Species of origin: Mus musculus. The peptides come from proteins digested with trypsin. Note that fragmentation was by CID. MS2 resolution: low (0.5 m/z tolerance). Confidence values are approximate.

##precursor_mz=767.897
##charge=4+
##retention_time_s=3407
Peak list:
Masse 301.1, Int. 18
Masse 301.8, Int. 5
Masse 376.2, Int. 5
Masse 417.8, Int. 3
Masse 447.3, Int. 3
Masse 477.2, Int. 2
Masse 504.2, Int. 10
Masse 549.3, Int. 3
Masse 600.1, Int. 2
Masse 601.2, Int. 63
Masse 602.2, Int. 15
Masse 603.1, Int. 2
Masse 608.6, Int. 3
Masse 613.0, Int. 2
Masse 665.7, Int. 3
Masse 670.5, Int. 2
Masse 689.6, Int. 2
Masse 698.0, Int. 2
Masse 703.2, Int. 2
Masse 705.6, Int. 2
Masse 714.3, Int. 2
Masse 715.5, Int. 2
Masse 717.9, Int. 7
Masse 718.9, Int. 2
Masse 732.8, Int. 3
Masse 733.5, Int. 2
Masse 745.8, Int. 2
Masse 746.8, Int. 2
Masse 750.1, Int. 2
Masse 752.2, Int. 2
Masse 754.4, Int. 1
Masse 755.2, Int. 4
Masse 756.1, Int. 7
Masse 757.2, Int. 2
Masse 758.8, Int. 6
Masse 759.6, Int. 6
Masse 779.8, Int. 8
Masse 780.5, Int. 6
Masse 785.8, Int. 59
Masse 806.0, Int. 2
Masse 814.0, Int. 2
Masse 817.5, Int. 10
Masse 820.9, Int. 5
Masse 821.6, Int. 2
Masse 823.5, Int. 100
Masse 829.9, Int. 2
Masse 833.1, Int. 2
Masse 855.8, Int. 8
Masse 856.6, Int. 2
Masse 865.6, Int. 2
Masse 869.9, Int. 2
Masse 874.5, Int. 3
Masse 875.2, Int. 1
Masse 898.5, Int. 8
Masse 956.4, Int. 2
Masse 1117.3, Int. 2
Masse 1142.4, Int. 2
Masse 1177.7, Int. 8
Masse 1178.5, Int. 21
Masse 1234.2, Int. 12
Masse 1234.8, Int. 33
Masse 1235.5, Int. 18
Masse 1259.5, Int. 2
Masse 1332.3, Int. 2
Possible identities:
1) [TMT6plex]-AGAGPDTTGSAQSQTVANSHSEALPGAK[TMT6plex], 0.99
Chemical formula: C122[13C]8H212N36[15N]2O47; Calculated monoisotopic mass: 3067.5576 Da; Intensity explained: 54%; Species: Mus musculus
Fragment assignments:
  301.1 b1
  376.2 y1
  447.3 y2
  504.2 y3
  601.2 y4
  602.2 y4 isotope
  714.3 y5
  806.0 y14^2+
  820.9 b16-H2O^2+
  823.5 y23-H2O^3+ or b24^3+
  865.6 b17^2+
  869.9 y15^2+
  1178.5 b23^2+
  1234.8 b24^2+